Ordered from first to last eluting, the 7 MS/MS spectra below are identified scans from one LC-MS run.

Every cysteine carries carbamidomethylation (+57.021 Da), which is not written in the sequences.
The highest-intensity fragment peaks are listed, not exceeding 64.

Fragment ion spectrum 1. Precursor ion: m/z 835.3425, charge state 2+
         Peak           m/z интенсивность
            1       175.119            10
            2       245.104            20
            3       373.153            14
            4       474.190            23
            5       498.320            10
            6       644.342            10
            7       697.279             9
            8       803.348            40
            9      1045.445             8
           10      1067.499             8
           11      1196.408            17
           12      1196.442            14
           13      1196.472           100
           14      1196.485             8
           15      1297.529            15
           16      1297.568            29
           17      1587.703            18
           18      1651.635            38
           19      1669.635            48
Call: M[+15.9949]PQTPSEWDEYDR
Assignment confidence: very likely
Fragment ions: 803.348 is prec-CH4SO(2+), 1297.529 is y10, 373.153 is b3, 175.119 is y1, 697.279 is y5, 1196.485 is y9

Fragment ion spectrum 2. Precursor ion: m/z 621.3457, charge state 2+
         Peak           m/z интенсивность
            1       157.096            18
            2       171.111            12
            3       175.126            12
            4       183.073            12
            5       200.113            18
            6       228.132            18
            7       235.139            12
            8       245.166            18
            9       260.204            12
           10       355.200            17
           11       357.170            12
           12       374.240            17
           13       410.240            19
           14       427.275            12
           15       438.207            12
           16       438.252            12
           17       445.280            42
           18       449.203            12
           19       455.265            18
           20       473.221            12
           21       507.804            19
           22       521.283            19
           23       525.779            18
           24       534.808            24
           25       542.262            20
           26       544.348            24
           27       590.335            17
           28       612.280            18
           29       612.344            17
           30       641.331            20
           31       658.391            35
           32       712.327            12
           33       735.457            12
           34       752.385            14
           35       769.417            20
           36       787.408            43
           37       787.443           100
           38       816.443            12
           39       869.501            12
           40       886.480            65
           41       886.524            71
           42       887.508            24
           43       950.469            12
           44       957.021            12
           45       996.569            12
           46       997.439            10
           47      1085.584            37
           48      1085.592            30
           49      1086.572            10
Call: GVAQVENVANLK
Assignment confidence: near certain
Fragment ions: 787.443 is y7, 886.480 is y8, 445.280 is y4, 658.391 is y6, 1085.592 is y10, 534.808 is y10-NH3(2+), 544.348 is y5, 769.417 is y7-H2O, 157.096 is b2, 228.132 is b3, 455.265 is b5, 374.240 is y3, 612.344 is prec-H2O(2+), 171.111 is internal-VA, 260.204 is y2, 427.275 is y4-H2O, 438.252 is b5-NH3, 869.501 is y8-NH3, 996.569 is y9-H2O

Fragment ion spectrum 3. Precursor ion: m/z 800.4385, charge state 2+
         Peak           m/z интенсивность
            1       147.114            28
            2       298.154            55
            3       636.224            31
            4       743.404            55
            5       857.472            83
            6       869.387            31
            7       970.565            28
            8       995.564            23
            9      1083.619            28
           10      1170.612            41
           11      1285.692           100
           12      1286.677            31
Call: WKDSLLPTEILER
Assignment confidence: very likely
Fragment ions: 1285.692 is y11, 857.472 is y7, 298.154 is b2-NH3, 743.404 is b6, 1286.677 is y11 iso1, 970.565 is y8, 1083.619 is y9

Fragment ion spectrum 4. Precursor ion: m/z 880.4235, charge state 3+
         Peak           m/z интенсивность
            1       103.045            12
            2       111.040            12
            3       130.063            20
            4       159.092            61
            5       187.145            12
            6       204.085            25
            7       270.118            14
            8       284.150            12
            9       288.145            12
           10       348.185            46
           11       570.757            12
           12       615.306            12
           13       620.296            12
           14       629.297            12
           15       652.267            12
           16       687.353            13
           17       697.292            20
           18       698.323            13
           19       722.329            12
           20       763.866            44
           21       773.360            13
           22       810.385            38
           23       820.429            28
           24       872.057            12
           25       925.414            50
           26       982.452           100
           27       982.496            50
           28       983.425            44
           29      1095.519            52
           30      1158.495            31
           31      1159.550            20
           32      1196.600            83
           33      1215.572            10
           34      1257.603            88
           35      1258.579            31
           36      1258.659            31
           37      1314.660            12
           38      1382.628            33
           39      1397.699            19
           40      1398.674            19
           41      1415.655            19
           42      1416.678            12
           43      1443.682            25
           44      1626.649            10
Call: LSTAIYHEDQVWTLGDLDAYSNK
Assignment confidence: very likely
Fragment ions: 982.452 is y9, 1257.603 is b11, 1196.600 is y11, 159.092 is W immonium, 1095.519 is y10, 925.414 is y8, 348.185 is y3, 763.866 is b13-H2O(2+), 810.385 is y7, 1382.628 is y12, 1158.495 is b10, 820.429 is b14-H2O(2+), 1443.682 is b12, 697.292 is y6, 284.150 is b3-H2O, 570.757 is b10-H2O(2+), 620.296 is b11-H2O(2+), 629.297 is b11(2+), 722.329 is b12(2+)

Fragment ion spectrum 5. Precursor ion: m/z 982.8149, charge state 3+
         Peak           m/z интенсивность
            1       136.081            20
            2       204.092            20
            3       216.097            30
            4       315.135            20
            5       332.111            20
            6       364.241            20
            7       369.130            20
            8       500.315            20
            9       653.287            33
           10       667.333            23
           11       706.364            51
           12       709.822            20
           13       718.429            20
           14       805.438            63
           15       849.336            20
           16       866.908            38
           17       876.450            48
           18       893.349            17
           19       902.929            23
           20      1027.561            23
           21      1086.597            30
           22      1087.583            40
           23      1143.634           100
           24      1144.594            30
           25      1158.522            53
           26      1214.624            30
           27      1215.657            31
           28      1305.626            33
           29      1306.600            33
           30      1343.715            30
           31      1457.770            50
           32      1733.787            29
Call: LHLQDTDYGDFLANEAGPLAVSTIEEK
Assignment confidence: very likely
Fragment ions: 1143.634 is y11, 805.438 is y7, 1158.522 is b10, 706.364 is y6, 1457.770 is y14, 876.450 is y8, 1087.583 is y10 iso1, 866.908 is b15(2+), 1305.626 is b11, 653.287 is b11(2+), 1086.597 is y10, 1214.624 is y12, 1343.715 is y13, 315.135 is internal-ANE, 709.822 is b12(2+), 332.111 is internal-DTD, 364.241 is b3

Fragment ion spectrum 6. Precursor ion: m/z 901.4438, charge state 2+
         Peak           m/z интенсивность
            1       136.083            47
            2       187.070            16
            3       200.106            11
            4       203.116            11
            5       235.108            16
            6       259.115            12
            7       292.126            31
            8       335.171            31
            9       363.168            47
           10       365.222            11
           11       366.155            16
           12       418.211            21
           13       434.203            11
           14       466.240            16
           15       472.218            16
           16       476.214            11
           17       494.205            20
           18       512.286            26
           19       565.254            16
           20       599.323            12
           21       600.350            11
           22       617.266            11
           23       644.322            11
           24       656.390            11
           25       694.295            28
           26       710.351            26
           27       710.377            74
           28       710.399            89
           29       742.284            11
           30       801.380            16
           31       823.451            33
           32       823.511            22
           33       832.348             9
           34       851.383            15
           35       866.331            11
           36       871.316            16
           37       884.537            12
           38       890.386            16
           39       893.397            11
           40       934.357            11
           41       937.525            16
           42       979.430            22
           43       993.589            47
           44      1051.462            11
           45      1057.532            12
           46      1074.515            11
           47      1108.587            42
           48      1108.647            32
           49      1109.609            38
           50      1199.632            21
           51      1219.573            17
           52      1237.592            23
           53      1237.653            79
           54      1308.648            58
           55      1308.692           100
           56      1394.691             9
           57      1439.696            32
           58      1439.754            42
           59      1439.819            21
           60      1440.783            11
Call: GAYAMAEDGLLPTFFAK
Assignment confidence: near certain
Fragment ions: 1308.692 is y12, 1237.653 is y11, 710.377 is y6, 363.168 is b4, 993.589 is y9, 1108.587 is y10, 1109.609 is y10 iso1, 823.451 is y7, 1439.696 is y13, 335.171 is a4, 292.126 is b3, 694.295 is b7, 512.286 is y4, 979.430 is b10, 494.205 is b5, 235.108 is internal-AY, 565.254 is b6, 1074.515 is b11-H2O, 365.222 is y3, 476.214 is b5-H2O, 866.331 is b9

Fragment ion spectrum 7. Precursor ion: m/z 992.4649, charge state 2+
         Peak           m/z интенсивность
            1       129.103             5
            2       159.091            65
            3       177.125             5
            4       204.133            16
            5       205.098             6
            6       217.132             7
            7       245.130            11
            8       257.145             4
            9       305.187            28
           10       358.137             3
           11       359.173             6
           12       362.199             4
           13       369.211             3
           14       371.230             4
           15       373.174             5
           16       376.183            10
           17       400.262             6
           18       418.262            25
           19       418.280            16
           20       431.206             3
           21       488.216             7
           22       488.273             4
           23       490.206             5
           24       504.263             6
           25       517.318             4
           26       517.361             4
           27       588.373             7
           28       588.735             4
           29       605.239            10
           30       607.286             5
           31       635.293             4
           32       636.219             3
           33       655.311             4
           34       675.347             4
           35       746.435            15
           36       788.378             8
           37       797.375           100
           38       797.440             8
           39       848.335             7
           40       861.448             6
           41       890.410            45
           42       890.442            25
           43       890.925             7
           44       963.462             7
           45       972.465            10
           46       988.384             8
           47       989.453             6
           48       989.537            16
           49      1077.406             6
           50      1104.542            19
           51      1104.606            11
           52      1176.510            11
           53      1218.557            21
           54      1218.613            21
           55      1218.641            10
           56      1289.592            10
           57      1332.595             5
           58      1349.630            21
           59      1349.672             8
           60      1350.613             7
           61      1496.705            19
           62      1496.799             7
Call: GFWPFMNDQDGTAVLTGK
Assignment confidence: near certain
Fragment ions: 797.375 is y15(2+), 159.091 is W immonium, 890.410 is y16(2+), 305.187 is y3, 418.262 is y4, 1218.613 is y12, 1349.630 is y13, 1104.542 is y11, 1496.705 is y14, 204.133 is y2, 989.537 is y10, 746.435 is y8, 245.130 is internal-PF, 605.239 is internal-PFMND, 972.465 is y10-NH3, 788.378 is y15-H2O(2+), 1350.613 is y13 iso1, 217.132 is internal-PF-CO, 588.373 is y6, 488.216 is b4, 890.925 is y16(2+) iso1, 205.098 is b2, 400.262 is y4-H2O, 861.448 is y9, 129.103 is y1-H2O, 490.206 is internal-PFMN, 373.174 is b3-H2O, 1332.595 is y13-NH3, 371.230 is internal-VLTG, 517.318 is y5, 635.293 is b5, 675.347 is y13(2+), 358.137 is internal-NDQ, 431.206 is internal-FWP

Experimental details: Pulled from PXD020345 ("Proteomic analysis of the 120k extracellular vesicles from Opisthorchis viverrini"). Biological source: Opisthorchis viverrini. The study characterises the proteome of purified 120k extracellular vesicles secreted by adult Opisthorchis viverrini liver flukes. The vesicles were split by sequential extraction into surface peptides released by trypsin shaving, intravesicular cargo proteins and membrane proteins. Cargo and membrane proteins were each run on a gel and cut into five slices. Vesicles from adult fluke culture medium purified by ultracentrifugation and an iodixanol gradient; trypsin shaving, sonication cargo release, Triton/SDS membrane solubilisation; in-gel digestion (5 slices); Eksigent nanoLC C18, TripleTOF 6600, positive mode, information-dependent acquisition. Proteolysis: trypsin. Note that the instrument was TripleTOF 6600.